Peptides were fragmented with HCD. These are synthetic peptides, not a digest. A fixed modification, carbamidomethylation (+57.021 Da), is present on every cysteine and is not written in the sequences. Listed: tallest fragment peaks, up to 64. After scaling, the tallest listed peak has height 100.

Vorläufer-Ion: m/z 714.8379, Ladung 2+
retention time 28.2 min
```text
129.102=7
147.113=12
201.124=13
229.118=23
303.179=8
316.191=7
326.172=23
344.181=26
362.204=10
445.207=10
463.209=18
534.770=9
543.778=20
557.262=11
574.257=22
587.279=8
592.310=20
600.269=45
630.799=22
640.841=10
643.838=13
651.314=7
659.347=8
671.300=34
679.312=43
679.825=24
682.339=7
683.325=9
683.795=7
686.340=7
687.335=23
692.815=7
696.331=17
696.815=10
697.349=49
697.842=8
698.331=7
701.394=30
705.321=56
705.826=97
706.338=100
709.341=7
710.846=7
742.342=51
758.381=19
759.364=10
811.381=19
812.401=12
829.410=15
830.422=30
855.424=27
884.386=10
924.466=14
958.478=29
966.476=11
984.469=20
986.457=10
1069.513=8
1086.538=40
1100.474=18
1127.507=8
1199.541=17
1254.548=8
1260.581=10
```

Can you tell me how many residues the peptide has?
Residues: 13.

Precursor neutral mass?
The neutral mass is 1427.661 Da, from (m/z − 1.00728) × 2.

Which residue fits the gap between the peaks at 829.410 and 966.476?
Here the gap is 137.066, a match for histidine (H) with its residue mass of 137.059.

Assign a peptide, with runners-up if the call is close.
APFEEIAAHCGAR (confidence 99%)

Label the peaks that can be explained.
y3 303.179
b4 445.207
y4 463.209
y10^2 557.262
b5 574.257
y5 600.269
y11^2 630.799
y6 671.300
y12^2 679.312
b6 687.335
parent-18^2 705.826
parent-17^2 706.338
y7 742.342
b7 758.381
b8 829.410
y8 855.424
b9 966.476
y9 984.469
b12 1254.548
y11 1260.581

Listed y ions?
y3, y4, y5, y6, y7, y8, y9, y10, y11 and y12.

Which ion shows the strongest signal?
Ion parent-17^2 is the peak at m/z 706.338: the whole peptide after loss of ammonia.

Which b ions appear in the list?
b4, b5, b6, b7, b8, b9 and b12.

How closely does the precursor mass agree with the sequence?
Calc. m/z 714.8381, error -0.2 ppm.